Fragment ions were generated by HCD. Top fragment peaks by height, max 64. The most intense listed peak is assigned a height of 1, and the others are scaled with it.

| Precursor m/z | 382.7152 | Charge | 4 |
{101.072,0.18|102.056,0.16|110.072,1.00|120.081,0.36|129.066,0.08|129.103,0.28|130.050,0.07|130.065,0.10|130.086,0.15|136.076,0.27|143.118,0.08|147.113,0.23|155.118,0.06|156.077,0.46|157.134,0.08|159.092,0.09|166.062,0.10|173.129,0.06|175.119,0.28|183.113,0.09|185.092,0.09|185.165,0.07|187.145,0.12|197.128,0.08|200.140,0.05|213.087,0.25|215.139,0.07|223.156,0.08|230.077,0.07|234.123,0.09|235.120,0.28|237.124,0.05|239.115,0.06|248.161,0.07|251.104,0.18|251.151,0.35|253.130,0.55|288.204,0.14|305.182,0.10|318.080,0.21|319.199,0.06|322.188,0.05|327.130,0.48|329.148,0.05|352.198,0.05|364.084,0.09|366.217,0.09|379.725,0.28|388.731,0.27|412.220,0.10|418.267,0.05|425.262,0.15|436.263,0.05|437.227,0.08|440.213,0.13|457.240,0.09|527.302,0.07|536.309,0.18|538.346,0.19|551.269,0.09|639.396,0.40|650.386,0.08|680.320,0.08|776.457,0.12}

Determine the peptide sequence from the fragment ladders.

The neutral mass is 1526.832 Da for the 4+ precursor at m/z 382.7152.

We read the y series from the C-terminus, starting from water plus a proton (19.018):
y1 175.119: +156.101 = R
y2 288.204: +113.085 = L/I
y3 425.262: +137.058 = H
y4 538.346: +113.084 = L/I
y5 639.396: +101.050 = T
y6 776.457: +137.061 = H
Remaining mass between the last y ion and MH+: 751.38 = a gap, not read here

For the b series, read from the N-terminus and start from a proton (1.007):
b2 213.087: +212.080 = maybe D + P; order not shown
b3 327.130: +114.043 = N
b4 440.213: +113.083 = L/I

b 440.213 plus y 776.457 differs from the neutral mass plus two protons by 312.18 = a gap, not read here

From these steps alone: <gap 212.080>NL<gap 312.18>HTLHLR. L is written for L/I.

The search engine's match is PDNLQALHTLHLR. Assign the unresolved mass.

PD weighs 212.080, for the gap of 212.080.
QAL weighs 312.180, for the gap of 312.18.
Its calculated mass is 1526.832 Da, and the precursor gives 1526.832.

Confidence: very high
Assignments:
- 101.072: imm. Q
- 110.072: imm. H
- 175.119: y1
- 185.092: a2
- 213.087: b2
- 288.204: y2
- 322.188: internal ALH
- 327.130: b3
- 352.198: internal LHT
- 379.725: y6-H2O++
- 388.731: y6++
- 412.220: a4
- 425.262: y3
- 436.263: y7-H2O++
- 440.213: b4
- 536.309: y9-NH3++
- 538.346: y4
- 639.396: y5
- 776.457: y6